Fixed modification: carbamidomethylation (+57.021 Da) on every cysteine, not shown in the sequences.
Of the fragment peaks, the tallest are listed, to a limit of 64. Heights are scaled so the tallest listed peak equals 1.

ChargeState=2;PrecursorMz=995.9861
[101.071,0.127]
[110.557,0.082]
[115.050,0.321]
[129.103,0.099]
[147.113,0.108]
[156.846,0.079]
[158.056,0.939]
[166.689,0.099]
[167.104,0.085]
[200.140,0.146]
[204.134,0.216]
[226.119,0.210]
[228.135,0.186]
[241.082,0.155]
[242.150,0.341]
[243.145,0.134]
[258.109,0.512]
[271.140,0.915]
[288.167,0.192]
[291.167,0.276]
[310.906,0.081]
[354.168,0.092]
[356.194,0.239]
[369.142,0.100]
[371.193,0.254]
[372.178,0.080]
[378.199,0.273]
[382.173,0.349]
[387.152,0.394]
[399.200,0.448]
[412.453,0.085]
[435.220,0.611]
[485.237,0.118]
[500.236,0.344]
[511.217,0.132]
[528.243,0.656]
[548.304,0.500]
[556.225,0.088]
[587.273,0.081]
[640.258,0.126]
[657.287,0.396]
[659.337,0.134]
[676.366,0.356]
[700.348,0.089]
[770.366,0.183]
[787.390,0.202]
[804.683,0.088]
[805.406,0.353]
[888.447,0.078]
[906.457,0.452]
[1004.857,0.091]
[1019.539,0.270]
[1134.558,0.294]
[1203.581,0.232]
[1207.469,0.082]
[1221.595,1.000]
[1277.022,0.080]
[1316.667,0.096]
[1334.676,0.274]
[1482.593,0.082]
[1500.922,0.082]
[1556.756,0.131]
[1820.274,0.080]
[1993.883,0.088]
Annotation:
  147.113 y_1
  204.134 y_2
  291.167 y_3
  378.199 y_4
  435.220 y_5
  548.304 y_6
  676.366 y_7
  805.406 y_8
  906.457 y_9
  1019.539 y_10
  1134.558 y_11
  1221.595 y_12
  1334.676 y_13
  158.056 b_1
  271.140 b_2
  399.200 b_3
  528.243 b_4
  657.287 b_5
  770.366 b_6
  1556.756 b_13
  129.103 y_1-H2O
  659.337 y_7-NH3
  787.390 y_8-H2O
  888.447 y_9-H2O
  1203.581 y_12-H2O
  1316.667 y_13-H2O
  382.173 b_3-NH3
  511.217 b_4-NH3
  640.258 b_5-NH3
  243.145 a_2
  242.150 internal LQ
  258.109 internal QE
  354.168 internal EEI-H2O
  369.142 internal QEE-H2O
  371.193 internal LQE
  372.178 internal EEI
  387.152 internal QEE
  500.236 internal LQEE
  101.071 imm Q
Proposed sequence: (carb)-NLQEEISDLTEQLGSSGK
Match probability: 0.99
Modified residues: carbamylation on the N-terminus; Chemical formula: C81H135N23O35; Monoisotopic mass: 1989.9491 Da; Matched intensity: 81%; Cleavages seen: 17 of 17; Protein: Myosin-7 (MYH7, P12883); Organism: Homo sapiens

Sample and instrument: Organism of origin: Homo sapiens. Conditions of this sample: clinical group: histologically normal; time: adult; material: esophagus; extract: basic reversed-phase peptide fractionation; method: basic reversed-phase fractionation, LTQ Orbitrap Velos; fraction: 06. enzyme=trypsin. Fragment ions were generated by HCD.